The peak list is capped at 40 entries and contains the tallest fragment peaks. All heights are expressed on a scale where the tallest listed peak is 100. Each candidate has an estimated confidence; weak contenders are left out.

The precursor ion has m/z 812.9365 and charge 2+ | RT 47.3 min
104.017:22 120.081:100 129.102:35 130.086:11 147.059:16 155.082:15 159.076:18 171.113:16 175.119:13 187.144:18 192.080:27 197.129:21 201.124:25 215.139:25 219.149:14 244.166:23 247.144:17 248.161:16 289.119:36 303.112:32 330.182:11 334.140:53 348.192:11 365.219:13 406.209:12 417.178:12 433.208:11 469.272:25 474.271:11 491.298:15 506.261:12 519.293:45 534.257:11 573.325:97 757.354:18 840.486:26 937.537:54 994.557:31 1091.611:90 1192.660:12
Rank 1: N[+0.9840]AFVTPGPPGIPEVTK
Confidence: 0.99
Not ruled out: nothing close
Modifications: deamidation on N1 | Formula: C75H117N17O23 | Theoretical neutral mass: 1623.8508 Da | Precursor error: +4.7 ppm | Cleavages seen: 8 of 15 | Protein's organism: Homo sapiens | Residues the ladder does not order: N1-F3, P9-I11, P12-V14, T15-K16
Ion assignments:
104.017 22 ?
120.081 100 immonium F
129.102 35 y1-H2O
130.086 11 y1-NH3
147.059 16 ?
155.082 15 internal PG
159.076 18 a2
171.113 16 internal GI
175.119 13 ?
187.144 18 ?
192.080 27 ?
197.129 21 ?
201.124 25 internal VT
215.139 25 ?
219.149 14 internal FV-CO
244.166 23 ?
247.144 17 internal FV
248.161 16 y2
289.119 36 ?
303.112 32 ?
330.182 11 internal FVT-H2O
334.140 53 b3
348.192 11 internal FVT
365.219 13 internal PPGI
406.209 12 internal PGPPG
417.178 12 ?
433.208 11 b4
469.272 25 y9^2
474.271 11 ?
491.298 15 ?
506.261 12 a5
519.293 45 internal PGPPGI
534.257 11 b5
573.325 97 y5
757.354 18 ?
840.486 26 y8
937.537 54 y9
994.557 31 y10
1091.611 90 y11
1192.660 12 y12

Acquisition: Species of origin: Homo sapiens. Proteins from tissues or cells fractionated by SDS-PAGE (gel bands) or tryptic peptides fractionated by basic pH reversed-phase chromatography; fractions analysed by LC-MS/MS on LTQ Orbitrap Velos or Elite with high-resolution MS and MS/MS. Sample conditions: clinical group: histologically normal; time: adult; material: heart; extract: SDS-PAGE gel protein fractionation; method: gel fractionation, LTQ Orbitrap Velos; fraction: 05. The sample was digested using trypsin. Fragmentation = HCD.